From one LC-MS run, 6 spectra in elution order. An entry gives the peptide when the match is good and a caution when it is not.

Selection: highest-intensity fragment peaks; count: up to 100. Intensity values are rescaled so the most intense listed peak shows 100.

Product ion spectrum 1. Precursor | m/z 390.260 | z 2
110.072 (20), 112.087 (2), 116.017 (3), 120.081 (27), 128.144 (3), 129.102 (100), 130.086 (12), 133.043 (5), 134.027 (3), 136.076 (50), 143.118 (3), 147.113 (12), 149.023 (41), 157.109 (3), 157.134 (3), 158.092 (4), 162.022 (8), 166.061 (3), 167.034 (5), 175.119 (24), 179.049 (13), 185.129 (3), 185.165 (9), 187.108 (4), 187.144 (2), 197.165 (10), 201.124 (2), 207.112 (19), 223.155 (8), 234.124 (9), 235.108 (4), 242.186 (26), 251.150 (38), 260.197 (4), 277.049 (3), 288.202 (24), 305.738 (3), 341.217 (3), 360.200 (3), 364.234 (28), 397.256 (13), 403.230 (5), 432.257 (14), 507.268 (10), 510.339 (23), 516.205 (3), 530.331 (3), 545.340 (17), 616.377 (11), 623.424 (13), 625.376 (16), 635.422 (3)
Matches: {"RLLPLAP": 0.40}
Observed mass: 778.505 Da
What each peak is: b5-H2O(2+) (288.202); y5 (510.339); y6 (623.424); y2 (187.108); imm(R-NH3) (112.087)

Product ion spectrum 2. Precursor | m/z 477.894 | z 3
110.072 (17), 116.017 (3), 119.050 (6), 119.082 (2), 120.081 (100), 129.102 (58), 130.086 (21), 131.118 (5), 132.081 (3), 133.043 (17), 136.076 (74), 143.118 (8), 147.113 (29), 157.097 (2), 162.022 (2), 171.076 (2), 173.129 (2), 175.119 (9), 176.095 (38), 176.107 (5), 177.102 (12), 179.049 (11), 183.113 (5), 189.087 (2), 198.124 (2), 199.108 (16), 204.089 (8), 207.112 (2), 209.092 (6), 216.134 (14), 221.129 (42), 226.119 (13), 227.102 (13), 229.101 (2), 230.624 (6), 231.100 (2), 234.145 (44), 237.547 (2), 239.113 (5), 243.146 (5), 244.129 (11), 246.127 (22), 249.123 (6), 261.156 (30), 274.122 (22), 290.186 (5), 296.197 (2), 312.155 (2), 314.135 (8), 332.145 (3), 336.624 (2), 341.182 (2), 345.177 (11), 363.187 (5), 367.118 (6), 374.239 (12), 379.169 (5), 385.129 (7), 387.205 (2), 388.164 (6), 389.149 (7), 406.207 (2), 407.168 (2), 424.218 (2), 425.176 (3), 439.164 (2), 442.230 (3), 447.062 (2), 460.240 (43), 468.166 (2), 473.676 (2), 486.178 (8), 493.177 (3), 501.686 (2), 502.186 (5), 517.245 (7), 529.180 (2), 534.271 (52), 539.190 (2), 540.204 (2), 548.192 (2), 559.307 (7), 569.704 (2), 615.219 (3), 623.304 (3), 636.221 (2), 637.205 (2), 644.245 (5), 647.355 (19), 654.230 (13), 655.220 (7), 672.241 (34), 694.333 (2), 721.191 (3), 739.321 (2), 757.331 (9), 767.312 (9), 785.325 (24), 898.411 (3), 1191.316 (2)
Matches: {"C[Carbamidomethyl]SHTEGLIC[Carbamidomethyl]LNK": 0.99}
Molecular formula: C58H98N18O20S2; Calculated monoisotopic mass: 1430.6646 Da; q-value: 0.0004; Species: Homo sapiens; Observed mass: 1430.660 Da; Peptide ends: one end was not made by the enzyme
What each peak is: y1-H2O (129.102); y4 (534.271); b6 (672.241); y2 (261.156); y1 (147.113); b7 (785.325); y1-NH3 (130.086); y5 (647.355); imm(H) (110.072); a1 (133.043); b6-H2O (654.230); y3 (374.239); y2-NH3 (244.129); b7-H2O (767.312); a7 (757.331); b4 (486.178); b3 (385.129); y4-NH3 (517.245); b3-H2O (367.118); int C[Carbamidomethyl]LN (388.164); y2-H2O (243.146); a6 (644.245); b5 (615.219); int HTEG (425.176); b8 (898.411); int LIC[Carbamidomethyl] (387.205); b6(2+) (336.624); b4-H2O (468.166)

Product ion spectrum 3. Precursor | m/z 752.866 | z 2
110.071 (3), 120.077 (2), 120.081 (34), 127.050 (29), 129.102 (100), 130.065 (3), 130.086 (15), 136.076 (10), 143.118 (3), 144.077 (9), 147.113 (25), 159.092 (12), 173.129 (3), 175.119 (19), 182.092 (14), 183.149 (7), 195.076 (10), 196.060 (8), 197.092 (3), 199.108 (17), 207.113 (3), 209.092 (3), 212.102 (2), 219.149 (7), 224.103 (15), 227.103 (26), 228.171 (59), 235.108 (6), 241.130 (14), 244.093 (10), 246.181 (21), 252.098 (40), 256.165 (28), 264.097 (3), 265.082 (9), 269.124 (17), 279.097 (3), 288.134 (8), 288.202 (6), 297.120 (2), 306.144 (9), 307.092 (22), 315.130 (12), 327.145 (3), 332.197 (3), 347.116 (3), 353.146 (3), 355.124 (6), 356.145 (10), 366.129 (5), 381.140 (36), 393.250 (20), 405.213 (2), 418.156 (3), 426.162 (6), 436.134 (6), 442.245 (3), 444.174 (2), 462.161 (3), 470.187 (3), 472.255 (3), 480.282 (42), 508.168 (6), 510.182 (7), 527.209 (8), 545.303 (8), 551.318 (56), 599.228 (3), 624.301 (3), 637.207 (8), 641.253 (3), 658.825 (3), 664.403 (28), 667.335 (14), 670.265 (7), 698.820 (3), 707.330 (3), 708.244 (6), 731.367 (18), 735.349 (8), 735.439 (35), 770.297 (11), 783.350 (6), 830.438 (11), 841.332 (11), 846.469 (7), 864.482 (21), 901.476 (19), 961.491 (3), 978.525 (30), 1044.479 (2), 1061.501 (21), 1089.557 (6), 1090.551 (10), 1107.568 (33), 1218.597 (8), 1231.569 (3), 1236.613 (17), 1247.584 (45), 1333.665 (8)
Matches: {"[Carbamidomethyl]-NPEENEAIASFVK": 0.70}
Observed mass: 1503.717 Da
What each peak is: y1-H2O (129.102); y2-H2O (228.171); y5 (551.318); y4 (480.282); b2-NH3 (252.098); b3-NH3 (381.140); y7 (735.439); imm(F) (120.081); y10 (1107.568); y9 (978.525); int AIA (256.165); y6 (664.403); int PE (227.103); y1 (147.113); y8 (864.482); y2 (246.181); y3 (393.250); int PE-CO (199.108); b2 (269.124); y11 (1236.613); y1-NH3 (130.086); y12(2+) (667.335); a2 (241.130); int NEA (315.130); b7 (841.332); b6 (770.297); y10-NH3 (1090.551); int PEE (356.145); int EN (244.093); int ASF (306.144); a1 (144.077); y11-H2O (1218.597); int ASF-H2O (288.134); b4 (527.209); y12 (1333.665); int PEENEA (670.265); y8-H2O (846.469); b4-NH3 (510.182); y10-H2O (1089.557); int SF (235.108); int PEENE (599.228); y12-NH3(2+) (658.825); int PEEN (470.187); b5 (641.253); y9-NH3 (961.491); int SF-CO (207.113); int PE-H2O (209.092); int ASFV (405.213); int ENEA (444.174); int NEA-H2O (297.120)

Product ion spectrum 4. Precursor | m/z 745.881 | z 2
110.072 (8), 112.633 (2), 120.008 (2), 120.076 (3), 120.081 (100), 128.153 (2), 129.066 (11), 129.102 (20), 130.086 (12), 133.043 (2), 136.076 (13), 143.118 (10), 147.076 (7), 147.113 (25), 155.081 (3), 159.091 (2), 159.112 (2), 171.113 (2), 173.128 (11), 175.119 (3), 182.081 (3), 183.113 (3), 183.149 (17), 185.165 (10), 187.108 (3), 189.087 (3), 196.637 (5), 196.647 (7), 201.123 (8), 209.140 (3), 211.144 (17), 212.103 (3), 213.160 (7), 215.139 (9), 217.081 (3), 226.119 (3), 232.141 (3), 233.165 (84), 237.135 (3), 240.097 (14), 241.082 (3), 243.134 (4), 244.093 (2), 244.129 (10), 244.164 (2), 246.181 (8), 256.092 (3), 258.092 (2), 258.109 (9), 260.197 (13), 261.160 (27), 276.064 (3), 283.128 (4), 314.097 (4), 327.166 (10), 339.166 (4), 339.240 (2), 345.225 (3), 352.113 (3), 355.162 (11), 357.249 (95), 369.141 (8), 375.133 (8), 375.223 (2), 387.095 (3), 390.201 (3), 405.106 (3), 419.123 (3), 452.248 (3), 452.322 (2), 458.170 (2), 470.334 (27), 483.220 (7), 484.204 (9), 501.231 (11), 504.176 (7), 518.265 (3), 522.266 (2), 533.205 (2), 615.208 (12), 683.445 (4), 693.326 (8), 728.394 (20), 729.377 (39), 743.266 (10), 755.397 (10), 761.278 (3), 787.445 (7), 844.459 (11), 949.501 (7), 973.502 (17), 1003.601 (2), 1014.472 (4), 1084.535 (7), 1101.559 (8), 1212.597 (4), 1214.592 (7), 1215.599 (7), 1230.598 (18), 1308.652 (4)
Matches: {"FLEQEC[Carbamidomethyl]N[Deamidated]VLPLK": 0.95}
Molecular formula: C67H107N15O21S; Calculated monoisotopic mass: 1489.7487 Da; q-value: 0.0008; Species: Homo sapiens; Observed mass: 1489.747 Da
What each peak is: imm(F) (120.081); y3 (357.249); a2 (233.165); y4 (470.334); b2 (261.160); y1 (147.113); y1-H2O (129.102); y10 (1230.598); int LP-CO (183.149); int LP (211.144); y8 (973.502); int EQ-H2O (240.097); y2 (260.197); y1-NH3 (130.086); b4-NH3 (501.231); y7 (844.459); int VL-CO (185.165); int EQ (258.109); int LE-CO (215.139); int C[Carbamidomethyl]N[Deamidated]V (375.133); y9 (1101.559); y9-NH3 (1084.535); int VL (213.160); int EC[Carbamidomethyl]N[Deamidated]V (504.176); int LE (243.134); y10-H2O (1212.597); int C[Carbamidomethyl]N[Deamidated] (276.064); b3 (390.201); int EC[Carbamidomethyl]N[Deamidated] (405.106); int EC[Carbamidomethyl]N[Deamidated]-H2O (387.095); b4 (518.265); imm(C(cam)) (133.043); y4-H2O (452.322); y3-H2O (339.240)

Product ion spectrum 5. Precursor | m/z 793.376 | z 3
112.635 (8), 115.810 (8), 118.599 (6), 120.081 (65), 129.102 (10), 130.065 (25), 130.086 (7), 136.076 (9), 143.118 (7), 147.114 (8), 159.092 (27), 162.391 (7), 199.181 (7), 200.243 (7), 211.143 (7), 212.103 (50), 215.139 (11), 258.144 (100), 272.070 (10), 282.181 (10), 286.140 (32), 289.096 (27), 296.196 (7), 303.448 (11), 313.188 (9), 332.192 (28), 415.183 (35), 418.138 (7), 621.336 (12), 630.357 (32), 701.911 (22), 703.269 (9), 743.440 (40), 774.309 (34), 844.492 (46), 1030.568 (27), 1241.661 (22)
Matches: {"[Carbamidomethyl]-DIEC[Carbamidomethyl]QAESFPNWTLAQVGQK": 0.65, "D[Carbamidomethyl]IEC[Carbamidomethyl]QAESFPNWTLAQVGQK": 0.05}
The site of the modification is ambiguous.
Observed mass: 2377.106 Da
What each peak is for the leading candidate: a2 (258.144); imm(F) (120.081); int PN (212.103); y8 (844.492); y7 (743.440); b3 (415.183); b6 (774.309); y6 (630.357); b2 (286.140); y3 (332.192); int C[Carbamidomethyl]Q (289.096); imm(W) (159.092); y9 (1030.568); y11 (1241.661); y11(2+) (621.336); int TL (215.139); y1-H2O (129.102); b5 (703.269); int LAQ (313.188); y1 (147.114); int EC[Carbamidomethyl]Q (418.138); y1-NH3 (130.086)

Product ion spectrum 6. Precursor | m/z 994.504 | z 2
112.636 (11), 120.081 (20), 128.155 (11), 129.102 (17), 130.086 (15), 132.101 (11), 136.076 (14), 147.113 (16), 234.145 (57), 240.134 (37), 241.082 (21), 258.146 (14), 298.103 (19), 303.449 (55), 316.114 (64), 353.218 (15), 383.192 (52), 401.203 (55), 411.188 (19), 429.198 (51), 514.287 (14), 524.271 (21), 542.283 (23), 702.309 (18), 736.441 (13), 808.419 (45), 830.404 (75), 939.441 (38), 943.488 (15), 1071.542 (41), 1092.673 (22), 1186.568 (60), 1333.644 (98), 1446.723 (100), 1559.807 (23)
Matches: {"EEGLILFDQIPVSSGFSK with a sodium ion in place of a proton (+21.982 Da) (unlocalised)": 0.90}
Species: Homo sapiens; Observed mass: 1986.993 Da
What each peak is: y13 (1446.723); y12 (1333.644); b3 (316.114); y11 (1186.568); y2 (234.145); a4 (401.203); b4 (429.198); y8 (808.419); b8 (939.441); y14 (1559.807); b5 (542.283); b2-H2O (241.082); b5-H2O (524.271); imm(F) (120.081); b3-H2O (298.103); b4-H2O (411.188); y1-H2O (129.102); y1 (147.113); y1-NH3 (130.086); a5 (514.287)

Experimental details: The biological material was derived from Homo sapiens. Enzymatic digestion was performed using trypsin. Mass spectrometer: Q Exactive HF.